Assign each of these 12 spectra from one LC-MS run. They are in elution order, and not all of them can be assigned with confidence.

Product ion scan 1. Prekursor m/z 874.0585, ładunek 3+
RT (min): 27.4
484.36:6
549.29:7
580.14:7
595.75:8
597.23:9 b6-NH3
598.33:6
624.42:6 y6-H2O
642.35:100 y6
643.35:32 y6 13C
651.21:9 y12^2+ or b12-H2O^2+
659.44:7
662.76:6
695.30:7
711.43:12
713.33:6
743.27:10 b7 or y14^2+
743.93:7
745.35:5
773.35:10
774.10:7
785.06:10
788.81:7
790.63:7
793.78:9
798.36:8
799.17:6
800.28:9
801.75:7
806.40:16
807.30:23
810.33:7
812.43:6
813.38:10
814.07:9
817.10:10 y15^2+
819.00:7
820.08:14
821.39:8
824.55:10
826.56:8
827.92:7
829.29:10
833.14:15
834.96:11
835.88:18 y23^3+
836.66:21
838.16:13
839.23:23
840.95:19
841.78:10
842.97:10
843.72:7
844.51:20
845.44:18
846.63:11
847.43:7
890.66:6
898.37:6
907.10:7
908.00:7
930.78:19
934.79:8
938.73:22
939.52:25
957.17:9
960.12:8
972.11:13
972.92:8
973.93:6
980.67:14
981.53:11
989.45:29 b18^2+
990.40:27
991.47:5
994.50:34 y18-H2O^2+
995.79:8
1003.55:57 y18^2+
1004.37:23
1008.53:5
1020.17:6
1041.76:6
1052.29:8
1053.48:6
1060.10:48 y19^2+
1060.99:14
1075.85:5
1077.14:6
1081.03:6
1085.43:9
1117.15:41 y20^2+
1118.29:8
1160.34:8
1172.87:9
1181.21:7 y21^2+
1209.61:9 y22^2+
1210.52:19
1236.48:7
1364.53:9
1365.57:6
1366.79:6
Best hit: NSGQNLEEDM(+15.99)GQSEQKADPPATEK at M+1 (fairly high)

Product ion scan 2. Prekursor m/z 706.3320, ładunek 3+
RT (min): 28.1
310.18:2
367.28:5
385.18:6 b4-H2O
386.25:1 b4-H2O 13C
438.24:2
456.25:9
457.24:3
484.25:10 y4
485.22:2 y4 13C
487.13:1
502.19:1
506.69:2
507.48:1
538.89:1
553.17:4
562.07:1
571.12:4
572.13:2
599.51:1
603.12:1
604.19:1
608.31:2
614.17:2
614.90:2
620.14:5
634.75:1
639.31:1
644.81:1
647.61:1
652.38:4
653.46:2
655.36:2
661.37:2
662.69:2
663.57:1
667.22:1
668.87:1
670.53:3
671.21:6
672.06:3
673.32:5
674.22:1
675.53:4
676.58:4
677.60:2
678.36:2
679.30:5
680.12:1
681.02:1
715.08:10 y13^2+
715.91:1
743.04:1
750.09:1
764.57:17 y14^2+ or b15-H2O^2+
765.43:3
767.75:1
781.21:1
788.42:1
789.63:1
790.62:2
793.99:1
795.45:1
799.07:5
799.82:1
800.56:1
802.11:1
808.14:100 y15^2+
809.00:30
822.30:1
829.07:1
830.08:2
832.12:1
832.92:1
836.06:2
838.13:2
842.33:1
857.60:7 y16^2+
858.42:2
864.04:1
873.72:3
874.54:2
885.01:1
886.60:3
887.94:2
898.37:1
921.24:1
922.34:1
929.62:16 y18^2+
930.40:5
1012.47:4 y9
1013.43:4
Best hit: EESGVSVSNSQPTNESHSIK at M+1 (medium); EESGVSVSN(+0.98)SQPTNESHSIK (very low); EESGVSVSNSQ(+0.98)PTNESHSIK (very low)

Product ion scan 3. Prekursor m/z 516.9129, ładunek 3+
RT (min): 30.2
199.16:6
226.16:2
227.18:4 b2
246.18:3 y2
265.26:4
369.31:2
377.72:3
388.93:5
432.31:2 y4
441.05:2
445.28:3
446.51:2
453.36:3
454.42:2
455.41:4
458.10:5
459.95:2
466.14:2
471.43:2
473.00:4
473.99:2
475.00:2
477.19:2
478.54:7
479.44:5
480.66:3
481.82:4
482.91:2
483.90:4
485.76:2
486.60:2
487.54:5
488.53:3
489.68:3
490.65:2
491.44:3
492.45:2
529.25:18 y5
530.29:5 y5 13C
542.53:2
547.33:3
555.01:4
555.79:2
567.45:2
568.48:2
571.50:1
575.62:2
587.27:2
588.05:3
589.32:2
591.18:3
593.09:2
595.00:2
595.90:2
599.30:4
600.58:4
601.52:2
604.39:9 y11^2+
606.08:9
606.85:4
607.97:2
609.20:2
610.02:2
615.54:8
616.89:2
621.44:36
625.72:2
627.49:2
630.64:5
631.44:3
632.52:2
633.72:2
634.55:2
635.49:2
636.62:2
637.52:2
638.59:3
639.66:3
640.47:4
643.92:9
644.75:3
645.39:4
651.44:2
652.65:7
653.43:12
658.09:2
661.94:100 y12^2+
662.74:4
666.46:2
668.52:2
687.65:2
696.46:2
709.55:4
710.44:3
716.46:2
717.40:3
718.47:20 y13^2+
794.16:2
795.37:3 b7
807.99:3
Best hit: ILDNTSEPQPGEAR + a sodium ion in place of a proton (+21.982 Da) (site open) (fairly high)

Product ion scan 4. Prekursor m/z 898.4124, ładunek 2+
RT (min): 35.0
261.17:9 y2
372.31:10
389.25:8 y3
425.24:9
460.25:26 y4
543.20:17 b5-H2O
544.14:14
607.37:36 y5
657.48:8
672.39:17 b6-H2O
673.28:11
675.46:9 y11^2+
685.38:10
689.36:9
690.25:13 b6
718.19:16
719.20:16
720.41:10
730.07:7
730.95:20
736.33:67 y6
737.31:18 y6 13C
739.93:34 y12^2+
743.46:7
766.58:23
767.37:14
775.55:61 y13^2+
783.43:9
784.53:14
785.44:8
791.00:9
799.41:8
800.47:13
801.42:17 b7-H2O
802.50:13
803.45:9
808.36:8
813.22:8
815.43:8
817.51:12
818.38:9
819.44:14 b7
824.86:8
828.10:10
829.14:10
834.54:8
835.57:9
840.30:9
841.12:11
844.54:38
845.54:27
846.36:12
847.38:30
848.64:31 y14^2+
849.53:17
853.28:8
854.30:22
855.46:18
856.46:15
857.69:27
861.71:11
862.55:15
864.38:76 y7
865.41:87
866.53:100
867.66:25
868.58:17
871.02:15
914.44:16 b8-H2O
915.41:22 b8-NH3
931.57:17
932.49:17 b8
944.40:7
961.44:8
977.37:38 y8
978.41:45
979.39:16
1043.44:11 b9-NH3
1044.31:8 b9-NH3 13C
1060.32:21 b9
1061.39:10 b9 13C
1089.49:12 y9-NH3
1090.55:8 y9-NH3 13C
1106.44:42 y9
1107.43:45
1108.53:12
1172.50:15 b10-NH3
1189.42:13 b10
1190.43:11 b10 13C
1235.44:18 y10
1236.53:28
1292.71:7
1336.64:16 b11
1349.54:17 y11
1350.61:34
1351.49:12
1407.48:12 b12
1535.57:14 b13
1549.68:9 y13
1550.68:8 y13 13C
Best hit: VFAQ(+0.98)NEEIQEM(+15.99)AQNK (medium); VFAQN(+0.98)EEIQEM(+15.99)AQNK (very low)
The site of the modification is ambiguous.

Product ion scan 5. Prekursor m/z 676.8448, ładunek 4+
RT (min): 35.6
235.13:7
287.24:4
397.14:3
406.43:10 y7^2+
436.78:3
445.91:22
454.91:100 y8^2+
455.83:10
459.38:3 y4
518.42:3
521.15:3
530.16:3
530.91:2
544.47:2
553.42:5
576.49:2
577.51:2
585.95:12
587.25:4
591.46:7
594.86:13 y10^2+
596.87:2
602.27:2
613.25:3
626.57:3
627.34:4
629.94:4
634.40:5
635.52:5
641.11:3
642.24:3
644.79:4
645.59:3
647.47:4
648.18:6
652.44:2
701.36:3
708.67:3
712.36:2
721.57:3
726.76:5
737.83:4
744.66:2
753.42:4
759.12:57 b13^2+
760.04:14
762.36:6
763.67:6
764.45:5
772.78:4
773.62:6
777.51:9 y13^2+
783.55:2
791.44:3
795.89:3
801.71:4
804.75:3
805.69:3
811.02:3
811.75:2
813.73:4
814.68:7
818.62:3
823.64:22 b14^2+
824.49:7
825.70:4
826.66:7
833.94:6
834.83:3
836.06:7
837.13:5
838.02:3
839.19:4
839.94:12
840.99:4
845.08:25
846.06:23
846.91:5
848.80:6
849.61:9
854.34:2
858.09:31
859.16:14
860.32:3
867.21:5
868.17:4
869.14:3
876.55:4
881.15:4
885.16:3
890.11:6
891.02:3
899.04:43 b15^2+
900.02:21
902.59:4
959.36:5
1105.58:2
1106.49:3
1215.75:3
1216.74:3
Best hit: TSNKPLM(+15.99)IIHHLDEC(+47.98)PHSQALKK (fairly high)

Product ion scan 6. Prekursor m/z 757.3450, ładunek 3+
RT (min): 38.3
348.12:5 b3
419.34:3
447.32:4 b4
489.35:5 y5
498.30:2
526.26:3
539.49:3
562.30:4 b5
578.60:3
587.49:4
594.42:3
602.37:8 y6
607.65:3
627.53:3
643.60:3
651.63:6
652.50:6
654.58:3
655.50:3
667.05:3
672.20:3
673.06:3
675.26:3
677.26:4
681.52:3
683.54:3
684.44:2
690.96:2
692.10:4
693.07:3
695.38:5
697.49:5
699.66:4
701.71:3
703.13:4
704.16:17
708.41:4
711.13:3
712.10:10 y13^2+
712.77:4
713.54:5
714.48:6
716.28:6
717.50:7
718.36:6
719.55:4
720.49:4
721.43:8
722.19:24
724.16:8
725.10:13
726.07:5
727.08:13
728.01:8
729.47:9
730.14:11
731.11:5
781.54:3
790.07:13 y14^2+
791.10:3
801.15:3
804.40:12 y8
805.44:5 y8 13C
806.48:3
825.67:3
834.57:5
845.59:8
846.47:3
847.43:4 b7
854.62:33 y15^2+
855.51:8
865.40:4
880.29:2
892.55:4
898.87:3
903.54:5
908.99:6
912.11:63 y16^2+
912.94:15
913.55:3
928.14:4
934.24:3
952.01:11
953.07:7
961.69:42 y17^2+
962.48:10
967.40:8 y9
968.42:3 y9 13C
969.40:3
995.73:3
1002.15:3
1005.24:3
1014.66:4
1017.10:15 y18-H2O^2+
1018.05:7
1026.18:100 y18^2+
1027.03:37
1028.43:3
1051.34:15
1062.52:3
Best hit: AM(+15.99)EVDERPTEQYSDIGGLDK at M+1 (low); AM(+15.99)EVDERPTEQ(+0.98)YSDIGGLDK (very low)
Deamidation and a 13C precursor both add about 1 Da.

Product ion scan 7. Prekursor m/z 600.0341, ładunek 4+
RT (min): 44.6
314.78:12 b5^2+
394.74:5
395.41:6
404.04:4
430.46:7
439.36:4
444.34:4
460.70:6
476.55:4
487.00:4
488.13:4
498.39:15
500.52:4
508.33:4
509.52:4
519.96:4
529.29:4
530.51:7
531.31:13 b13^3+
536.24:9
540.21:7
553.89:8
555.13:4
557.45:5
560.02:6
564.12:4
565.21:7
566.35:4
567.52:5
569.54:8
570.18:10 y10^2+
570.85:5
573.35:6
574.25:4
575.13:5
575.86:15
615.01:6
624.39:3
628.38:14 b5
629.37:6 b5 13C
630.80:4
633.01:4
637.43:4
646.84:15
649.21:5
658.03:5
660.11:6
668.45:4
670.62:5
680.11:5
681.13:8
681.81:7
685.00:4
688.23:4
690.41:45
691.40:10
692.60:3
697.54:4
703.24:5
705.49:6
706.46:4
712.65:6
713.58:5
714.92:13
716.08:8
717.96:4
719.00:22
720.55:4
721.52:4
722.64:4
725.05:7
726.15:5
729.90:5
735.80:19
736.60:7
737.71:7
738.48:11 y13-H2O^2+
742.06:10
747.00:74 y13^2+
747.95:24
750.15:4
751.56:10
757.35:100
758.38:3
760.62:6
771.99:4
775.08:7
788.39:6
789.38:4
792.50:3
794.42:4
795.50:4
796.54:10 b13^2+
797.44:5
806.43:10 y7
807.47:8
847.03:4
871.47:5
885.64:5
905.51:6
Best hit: RDVKEIYSHMTC(+57.02)ATDTQN(+0.98)VK (very low); RDVKEIYSHMTC(+57.02)ATDTQ(+0.98)NVK (very low); R(+0.98)DVKEIYSHMTC(+57.02)ATDTQNVK (very low)
The site of the modification is ambiguous.

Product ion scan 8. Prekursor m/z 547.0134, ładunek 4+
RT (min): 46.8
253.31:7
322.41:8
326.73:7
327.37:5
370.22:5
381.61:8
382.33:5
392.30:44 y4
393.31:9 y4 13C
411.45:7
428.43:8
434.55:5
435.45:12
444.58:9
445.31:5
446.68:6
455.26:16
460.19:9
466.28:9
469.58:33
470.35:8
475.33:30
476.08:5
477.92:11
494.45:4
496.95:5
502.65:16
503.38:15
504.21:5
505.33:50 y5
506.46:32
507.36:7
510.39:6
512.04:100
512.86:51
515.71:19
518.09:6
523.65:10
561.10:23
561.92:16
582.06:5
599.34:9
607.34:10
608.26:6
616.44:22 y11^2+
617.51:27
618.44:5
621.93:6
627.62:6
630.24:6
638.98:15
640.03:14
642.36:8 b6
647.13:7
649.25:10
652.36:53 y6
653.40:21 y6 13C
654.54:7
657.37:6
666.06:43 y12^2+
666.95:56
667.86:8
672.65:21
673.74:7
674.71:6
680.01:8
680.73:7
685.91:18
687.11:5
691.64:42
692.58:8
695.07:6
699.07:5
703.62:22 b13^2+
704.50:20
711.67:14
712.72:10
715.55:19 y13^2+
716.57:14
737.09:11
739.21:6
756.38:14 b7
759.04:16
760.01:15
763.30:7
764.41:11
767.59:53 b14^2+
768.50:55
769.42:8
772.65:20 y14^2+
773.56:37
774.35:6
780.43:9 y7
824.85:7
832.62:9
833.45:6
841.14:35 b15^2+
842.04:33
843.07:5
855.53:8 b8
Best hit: LGEDNINVVEGNEQFISASK with a sodium ion in place of a proton (+21.982 Da) (unlocalised) (fairly high)

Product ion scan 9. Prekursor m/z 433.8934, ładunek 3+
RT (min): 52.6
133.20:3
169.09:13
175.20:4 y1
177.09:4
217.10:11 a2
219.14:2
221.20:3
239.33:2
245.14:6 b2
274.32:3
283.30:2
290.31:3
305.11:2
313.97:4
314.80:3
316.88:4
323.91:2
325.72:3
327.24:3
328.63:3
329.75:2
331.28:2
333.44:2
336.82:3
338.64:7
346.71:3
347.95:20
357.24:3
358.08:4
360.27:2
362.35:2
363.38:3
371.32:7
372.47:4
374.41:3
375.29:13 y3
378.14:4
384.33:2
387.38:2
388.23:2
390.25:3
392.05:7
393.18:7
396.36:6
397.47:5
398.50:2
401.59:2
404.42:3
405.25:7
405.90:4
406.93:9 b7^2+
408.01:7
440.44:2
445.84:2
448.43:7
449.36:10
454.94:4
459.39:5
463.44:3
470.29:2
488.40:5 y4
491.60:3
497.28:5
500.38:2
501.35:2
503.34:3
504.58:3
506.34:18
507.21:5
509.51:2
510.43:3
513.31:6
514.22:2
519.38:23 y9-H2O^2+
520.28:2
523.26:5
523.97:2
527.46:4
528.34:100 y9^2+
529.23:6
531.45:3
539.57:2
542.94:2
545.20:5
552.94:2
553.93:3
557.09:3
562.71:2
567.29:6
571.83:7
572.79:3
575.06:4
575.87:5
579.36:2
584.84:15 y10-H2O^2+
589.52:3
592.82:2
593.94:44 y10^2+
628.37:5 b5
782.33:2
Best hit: IMFVDPSLTVR and a sodium ion in place of a proton (+21.982 Da), position not fixed by the fragments (fairly high)

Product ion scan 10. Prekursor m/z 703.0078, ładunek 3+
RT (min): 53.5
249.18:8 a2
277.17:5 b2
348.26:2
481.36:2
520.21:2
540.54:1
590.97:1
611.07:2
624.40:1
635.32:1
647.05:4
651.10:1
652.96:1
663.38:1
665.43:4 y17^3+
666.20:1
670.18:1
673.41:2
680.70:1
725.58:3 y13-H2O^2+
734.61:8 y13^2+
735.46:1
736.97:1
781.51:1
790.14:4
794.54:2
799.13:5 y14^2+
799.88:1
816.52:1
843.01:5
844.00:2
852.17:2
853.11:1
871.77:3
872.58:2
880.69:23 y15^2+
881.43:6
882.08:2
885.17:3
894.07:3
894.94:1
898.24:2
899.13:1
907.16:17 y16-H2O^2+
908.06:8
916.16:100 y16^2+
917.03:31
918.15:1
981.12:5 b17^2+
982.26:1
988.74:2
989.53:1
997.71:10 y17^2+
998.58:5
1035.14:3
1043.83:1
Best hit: LYAYEPADTALLLDNMKK and a calcium ion in place of two protons (+37.947 Da), position not fixed by the fragments (fairly high)

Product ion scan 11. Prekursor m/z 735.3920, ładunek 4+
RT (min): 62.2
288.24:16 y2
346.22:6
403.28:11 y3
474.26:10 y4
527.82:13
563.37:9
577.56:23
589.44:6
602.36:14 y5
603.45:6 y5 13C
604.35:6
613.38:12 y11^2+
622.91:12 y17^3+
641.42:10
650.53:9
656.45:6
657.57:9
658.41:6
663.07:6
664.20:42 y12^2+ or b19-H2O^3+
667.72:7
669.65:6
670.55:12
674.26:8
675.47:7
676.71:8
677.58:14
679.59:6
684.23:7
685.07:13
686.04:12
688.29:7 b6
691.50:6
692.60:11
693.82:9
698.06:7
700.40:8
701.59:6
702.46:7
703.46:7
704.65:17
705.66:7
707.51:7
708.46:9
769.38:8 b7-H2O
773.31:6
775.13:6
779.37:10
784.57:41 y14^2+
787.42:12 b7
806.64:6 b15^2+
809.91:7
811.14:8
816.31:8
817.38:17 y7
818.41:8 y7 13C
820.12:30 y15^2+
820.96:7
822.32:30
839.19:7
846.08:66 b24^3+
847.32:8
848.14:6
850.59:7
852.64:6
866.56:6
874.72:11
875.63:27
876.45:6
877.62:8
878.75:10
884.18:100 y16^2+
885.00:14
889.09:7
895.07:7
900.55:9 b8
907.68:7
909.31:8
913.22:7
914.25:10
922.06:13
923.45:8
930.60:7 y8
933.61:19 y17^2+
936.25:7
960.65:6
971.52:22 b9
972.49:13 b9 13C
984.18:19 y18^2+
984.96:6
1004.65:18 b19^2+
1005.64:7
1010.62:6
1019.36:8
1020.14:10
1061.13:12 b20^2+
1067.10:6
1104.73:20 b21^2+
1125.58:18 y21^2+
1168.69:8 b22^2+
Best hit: LSKEETVLATVQALQTASHLSQQADLR at M+1 (fairly high)

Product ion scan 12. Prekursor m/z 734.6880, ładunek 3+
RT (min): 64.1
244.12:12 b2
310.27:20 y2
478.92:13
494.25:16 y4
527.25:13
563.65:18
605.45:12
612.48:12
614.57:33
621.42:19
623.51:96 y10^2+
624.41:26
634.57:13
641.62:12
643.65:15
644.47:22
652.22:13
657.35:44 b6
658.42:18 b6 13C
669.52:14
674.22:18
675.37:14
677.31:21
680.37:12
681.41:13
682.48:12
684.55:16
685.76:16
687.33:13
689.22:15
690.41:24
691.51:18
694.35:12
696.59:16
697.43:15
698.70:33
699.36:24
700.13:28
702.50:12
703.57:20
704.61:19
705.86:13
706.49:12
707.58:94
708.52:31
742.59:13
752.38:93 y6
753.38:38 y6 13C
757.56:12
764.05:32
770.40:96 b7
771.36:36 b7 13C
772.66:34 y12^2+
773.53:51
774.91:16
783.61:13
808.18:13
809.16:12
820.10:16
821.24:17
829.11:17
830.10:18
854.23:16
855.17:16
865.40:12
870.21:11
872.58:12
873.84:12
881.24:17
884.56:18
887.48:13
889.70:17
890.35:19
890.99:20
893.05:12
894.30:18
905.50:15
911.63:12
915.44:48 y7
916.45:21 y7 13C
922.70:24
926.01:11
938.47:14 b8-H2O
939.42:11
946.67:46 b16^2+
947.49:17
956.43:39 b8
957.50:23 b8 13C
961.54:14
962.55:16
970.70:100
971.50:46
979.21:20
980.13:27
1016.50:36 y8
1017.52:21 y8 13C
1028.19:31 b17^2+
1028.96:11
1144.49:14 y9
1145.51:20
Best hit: GWGDQLIWTQTYEEALYK at M+1 (low); GWGDQLIWTQ(+0.98)TYEEALYK (low)
Deamidation and a 13C precursor both add about 1 Da.

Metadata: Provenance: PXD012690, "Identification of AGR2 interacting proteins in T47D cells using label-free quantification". Organism of origin: Homo sapiens. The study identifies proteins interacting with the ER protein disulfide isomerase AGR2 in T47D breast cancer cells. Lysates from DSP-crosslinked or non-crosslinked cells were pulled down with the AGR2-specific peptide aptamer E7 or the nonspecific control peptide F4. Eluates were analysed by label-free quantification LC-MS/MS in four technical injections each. Conditions of this sample: strain: T47D; material: cell lysate pull-down eluate; medium: DMEM high glucose with 10% fetal bovine serum. Cleavage enzyme: trypsin. Spectra were recorded on LTQ Orbitrap Velos using CID fragmentation. Fragment masses are of low resolution, good to about 0.5 m/z.